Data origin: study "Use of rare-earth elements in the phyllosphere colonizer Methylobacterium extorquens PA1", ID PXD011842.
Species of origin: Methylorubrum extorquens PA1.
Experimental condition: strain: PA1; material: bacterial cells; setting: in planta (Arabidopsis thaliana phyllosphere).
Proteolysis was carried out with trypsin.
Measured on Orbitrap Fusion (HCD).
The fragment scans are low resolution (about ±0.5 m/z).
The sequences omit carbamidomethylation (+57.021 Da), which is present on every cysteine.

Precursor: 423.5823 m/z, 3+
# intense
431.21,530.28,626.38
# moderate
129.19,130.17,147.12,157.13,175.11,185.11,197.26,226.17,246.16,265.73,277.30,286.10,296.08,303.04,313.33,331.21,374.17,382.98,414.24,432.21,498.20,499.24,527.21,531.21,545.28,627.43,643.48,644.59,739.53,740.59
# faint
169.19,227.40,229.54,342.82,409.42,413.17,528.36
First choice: SDKPVVLVGAQR
Probability correct: 99%
Also possible: none close
Formula: C55H97N17O17; Theoretical neutral mass: 1267.7248 Da; Error: +0.2 ppm; Backbone bonds with an ion: 7 of 11; Observed mass: 1267.725 Da; Order taken from the database: S1-K3, P4-V5, A10-Q11
Ion assignments: y1-H2O = 157.13, y1 = 175.11, b2-H2O = 185.11, y5²⁺ = 265.73, y2-NH3 = 286.10, b3 = 331.21, y3 = 374.17, y4-H2O = 413.17, y4-NH3 = 414.24, y4 = 431.21, y4 iso1 = 432.21, a5 = 499.24, b5 = 527.21, b5 iso1 = 528.36, y5 = 530.28, y5 iso1 = 531.21, b6 = 626.38, b6 iso1 = 627.43, y6 = 643.48, y6 iso1 = 644.59, b7 = 739.53, b7 iso1 = 740.59